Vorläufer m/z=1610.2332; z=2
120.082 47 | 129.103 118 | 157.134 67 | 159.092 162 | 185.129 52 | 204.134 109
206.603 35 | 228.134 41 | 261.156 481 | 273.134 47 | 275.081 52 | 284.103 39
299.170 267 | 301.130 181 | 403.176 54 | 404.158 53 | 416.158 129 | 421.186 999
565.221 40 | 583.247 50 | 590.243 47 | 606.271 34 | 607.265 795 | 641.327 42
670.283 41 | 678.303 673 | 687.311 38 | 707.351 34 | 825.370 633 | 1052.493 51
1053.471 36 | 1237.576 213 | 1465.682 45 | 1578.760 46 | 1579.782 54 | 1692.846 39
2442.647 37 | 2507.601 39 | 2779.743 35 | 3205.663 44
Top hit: ALNWDSFNTGDC[Carbamidomethyl]FILDLGQNIFAWC[Carbamidomethyl]GGK (prob. 0.90)
Precursor error: -2.2 ppm
Bonds covered: 13 of 27
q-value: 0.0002
Observed mass: 3218.452 Da
Stretches of unproven order: A1-L2, W4-S6, F7-I14, D16-L17, G18-Q19, N20-I21, G27-K28
Fragment assignments: 120.082 is immonium F, 129.103 is y1-H2O+, 157.134 is a2+, 159.092 is immonium W, 185.129 is b2+, 204.134 is y2+, 228.134 is internal LN, 261.156 is y3+, 273.134 is internal NW-CO, 275.081 is internal C[Carbamidomethyl]GG, 299.170 is b3+, 301.130 is internal NW, 403.176 is y4-H2O+, 404.158 is y4-NH3+, 416.158 is internal NWD, 421.186 is y4+, 565.221 is internal FAWC[Carbamidomethyl], 583.247 is b5-NH3+, 590.243 is y5-NH3+, 607.265 is y5+, 670.283 is b6-NH3+, 678.303 is y6+, 687.311 is b6+, 825.370 is y7+, 1052.493 is y9+, 1237.576 is y11+, 1465.682 is y13+, 1578.760 is y14+

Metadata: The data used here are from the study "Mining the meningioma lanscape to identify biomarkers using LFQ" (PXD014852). The specimen is from Homo sapiens. Label-free global proteomics of surgically resected meningioma tissue and non-tumor controls (dura and arachnoid mater) from individual patients, analysed by WHO grade and radiological parameters to find prognostic markers. This deposit contains a single run from a meningioma tissue sample. Snap-frozen tissue washed in PBS, lysed in 8 M urea with sonication, trypsin digested, C18 cleanup; 1 µg peptides on nano-LC Q Exactive, 240 min gradient, label-free DDA. Sample details: material: brain tumor tissue; clinical group: meningioma. The protease here was trypsin. Precursors were fragmented using HCD; instrument: Q Exactive.